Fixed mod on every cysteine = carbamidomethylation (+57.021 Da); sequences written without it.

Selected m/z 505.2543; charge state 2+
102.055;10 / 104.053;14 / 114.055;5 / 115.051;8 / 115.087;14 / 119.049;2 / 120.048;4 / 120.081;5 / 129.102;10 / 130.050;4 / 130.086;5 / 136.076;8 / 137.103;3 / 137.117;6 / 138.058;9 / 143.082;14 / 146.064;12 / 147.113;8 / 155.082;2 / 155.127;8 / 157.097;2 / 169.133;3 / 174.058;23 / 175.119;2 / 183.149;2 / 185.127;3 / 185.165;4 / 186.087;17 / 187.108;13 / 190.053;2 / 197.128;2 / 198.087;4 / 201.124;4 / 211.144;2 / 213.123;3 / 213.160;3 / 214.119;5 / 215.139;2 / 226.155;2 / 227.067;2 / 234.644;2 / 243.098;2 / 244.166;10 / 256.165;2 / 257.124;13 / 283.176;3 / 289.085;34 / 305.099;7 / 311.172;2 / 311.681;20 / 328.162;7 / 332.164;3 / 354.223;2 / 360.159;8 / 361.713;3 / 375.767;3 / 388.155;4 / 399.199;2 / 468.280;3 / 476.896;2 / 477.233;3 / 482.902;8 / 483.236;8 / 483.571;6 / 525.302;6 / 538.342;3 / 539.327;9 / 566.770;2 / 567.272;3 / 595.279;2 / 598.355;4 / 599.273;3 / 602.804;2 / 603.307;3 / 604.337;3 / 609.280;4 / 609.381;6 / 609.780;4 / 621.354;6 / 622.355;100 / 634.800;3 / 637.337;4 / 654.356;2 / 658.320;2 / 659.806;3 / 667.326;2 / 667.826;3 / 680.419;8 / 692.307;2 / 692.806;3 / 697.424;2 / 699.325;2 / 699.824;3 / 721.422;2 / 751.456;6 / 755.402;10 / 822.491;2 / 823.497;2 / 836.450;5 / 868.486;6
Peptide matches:
- [+42.0106]-MDVPSKYK	95%
Calculated mass: 1008.4950 Da
Precursor mass error: -1.0 ppm
Cleavages seen: 5 of 7
Source protein: Polycomb group RING finger protein 2 (PCGF2, P35227)
Protein positions: 185-192
Taxon: Homo sapiens
Identified fragments: {"immonium M": 104.053, "y(1)-18": 129.102, "y(1)-17": 130.086, "immonium Y": 136.076, "a(1)": 146.064, "y(1)": 147.113, "b(1)": 174.058, "b(2)": 289.085, "y(5)^2": 311.681, "a(3)": 360.159, "b(3)": 388.155, "y(4)": 525.302, "y(5)": 622.355, "y(6)": 721.422, "y(7)": 836.450}

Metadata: The sample was sourced from Homo sapiens. Conditions of this sample: material: cells; strain: 143B.TK- and its rho0 derivative (mixed); method: SILAC labelling, Q Exactive; silac mix: rho0 cells versus parental 143B.TK- cells. Digestion was done with trypsin. Fragment ions were generated by HCD.